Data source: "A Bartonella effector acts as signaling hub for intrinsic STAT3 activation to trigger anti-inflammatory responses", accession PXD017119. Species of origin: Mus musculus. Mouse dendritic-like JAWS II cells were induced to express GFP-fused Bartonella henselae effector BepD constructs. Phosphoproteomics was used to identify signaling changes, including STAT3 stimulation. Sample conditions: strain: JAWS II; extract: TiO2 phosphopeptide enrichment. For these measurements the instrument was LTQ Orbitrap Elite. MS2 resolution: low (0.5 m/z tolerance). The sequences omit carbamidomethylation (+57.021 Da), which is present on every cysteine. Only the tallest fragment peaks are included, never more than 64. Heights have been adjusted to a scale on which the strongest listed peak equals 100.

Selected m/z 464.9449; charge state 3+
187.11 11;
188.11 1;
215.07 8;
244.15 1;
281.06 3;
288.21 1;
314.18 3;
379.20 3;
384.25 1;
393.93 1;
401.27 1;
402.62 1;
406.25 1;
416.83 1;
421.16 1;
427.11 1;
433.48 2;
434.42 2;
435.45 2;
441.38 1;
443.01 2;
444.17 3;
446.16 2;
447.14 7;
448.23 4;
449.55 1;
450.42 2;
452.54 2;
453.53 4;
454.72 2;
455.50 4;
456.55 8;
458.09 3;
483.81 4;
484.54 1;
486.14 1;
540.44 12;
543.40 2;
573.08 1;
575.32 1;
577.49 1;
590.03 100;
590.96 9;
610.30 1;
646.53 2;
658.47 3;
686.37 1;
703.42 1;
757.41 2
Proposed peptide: TIAQLVS(+79.97)ILVKK 0.99
PTMs: phosphorylation on S7
Elemental formula: C61H114N15O19P
Explained intensity: 51%
Bonds covered: 1 of 11
Order not shown by the fragments: T1-I2, A3-K12
Fragment assignments:
* 187.11 = a2
* 215.07 = b2
* 590.03 = y10²⁺